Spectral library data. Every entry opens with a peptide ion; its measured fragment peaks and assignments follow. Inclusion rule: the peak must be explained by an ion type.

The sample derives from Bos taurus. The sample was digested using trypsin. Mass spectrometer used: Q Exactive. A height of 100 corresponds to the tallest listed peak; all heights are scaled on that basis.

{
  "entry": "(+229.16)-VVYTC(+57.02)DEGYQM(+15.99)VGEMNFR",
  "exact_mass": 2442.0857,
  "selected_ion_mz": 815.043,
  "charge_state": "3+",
  "data": [[136.076, 100.0, "imm. Y"], [230.170, 87.9, "cleaved tag"], [428.307, 35.2, "b2"], [591.369, 32.8, "b3"], [793.706, 27.2, "parent-CH4SO+++"], [967.476, 26.9, "b6"], [1153.536, 25.9, "b8"], [175.119, 24.7, "y1"], [329.238, 23.4, "b1"], [133.043, 21.7, "imm. C(cam)"], [692.415, 21.0, "b4"], [120.081, 17.3, "imm. F"], [102.055, 16.9, "imm. E"], [301.244, 15.7, "a1"], [1063.500, 15.7, "y9-CH4SO"], [101.071, 12.3, "imm. Q"], [567.271, 11.8, "y4"], [753.334, 10.8, "y6"], [696.312, 8.6, "y5"], [158.092, 5.4, "y1-NH3"], [112.086, 5.4, "imm. R-NH3"], [377.111, 5.3, "TC(+57.02)D internal"], [419.202, 5.3, "y3-NH3"], [322.188, 5.1, "y2"]]
}
Certainty: 0.90

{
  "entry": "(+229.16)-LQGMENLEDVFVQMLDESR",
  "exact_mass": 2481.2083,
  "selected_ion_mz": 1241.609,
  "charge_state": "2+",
  "data": [[230.170, 100.0, "cleaved tag"], [391.194, 57.1, "y3"], [471.314, 45.4, "b2"], [343.254, 44.1, "b1"], [262.151, 36.2, "y2"], [1259.612, 35.8, "b9"], [175.118, 30.6, "y1"], [1223.612, 28.3, "y10"], [315.259, 27.2, "a1"], [528.337, 19.5, "b3"], [977.489, 15.5, "y8"], [788.422, 15.2, "b5"], [902.466, 14.8, "b6"], [631.385, 14.4, "a4"], [659.377, 14.3, "b4"], [1358.685, 13.2, "b10"], [506.223, 13.0, "y4"], [120.081, 11.2, "imm. F"], [1015.558, 10.7, "b7"], [1338.624, 10.1, "y11"], [1144.583, 9.9, "b8"], [1694.805, 9.5, "y14"], [1232.621, 9.0, "parent-H2O++"], [750.347, 9.0, "y6"], [101.071, 8.3, "imm. Q"], [373.187, 8.3, "y3-H2O"], [878.410, 7.8, "y7"], [1505.729, 7.7, "b11"], [619.308, 7.4, "y5"]]
}
Certainty: 0.99